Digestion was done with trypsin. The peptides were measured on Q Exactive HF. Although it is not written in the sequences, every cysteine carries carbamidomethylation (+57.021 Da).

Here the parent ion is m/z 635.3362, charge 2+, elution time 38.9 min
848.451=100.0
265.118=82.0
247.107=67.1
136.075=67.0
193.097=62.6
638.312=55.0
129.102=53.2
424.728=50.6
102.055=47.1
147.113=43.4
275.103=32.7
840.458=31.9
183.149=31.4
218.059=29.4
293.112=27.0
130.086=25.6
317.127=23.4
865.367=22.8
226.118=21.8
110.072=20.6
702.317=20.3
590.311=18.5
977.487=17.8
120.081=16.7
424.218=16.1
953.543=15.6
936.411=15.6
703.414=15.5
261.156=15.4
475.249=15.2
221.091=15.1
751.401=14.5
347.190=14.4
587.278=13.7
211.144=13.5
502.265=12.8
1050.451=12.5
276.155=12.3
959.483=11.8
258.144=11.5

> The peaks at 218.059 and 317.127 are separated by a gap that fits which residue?
A residue mass of 99.068, that of valine (V), matches the observed gap of 99.068.

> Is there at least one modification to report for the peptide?
Nope.

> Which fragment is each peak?
y1 = 147.113 | y2 = 276.155 | y5 = 590.311 | y7 = 840.458 | y8 = 953.543 | b2 = 218.059 | b3 = 317.127 | y1-18 = 129.102 | y1-17 = 130.086 | y2-18 = 258.144 | b9-17 = 977.487 | Imm-E = 102.055 | Imm-H = 110.072

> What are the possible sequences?
GCVLHISNLEK
Estimated confidence: 0.99
Probable second peptide in the scan: GYNAYDYYNK [z=2] - b2 = 221.091 | y2 = 261.156 | y3 = 424.218 | y4 = 587.278 | y6 = 865.367 | y7 = 936.411 | y8 = 1050.451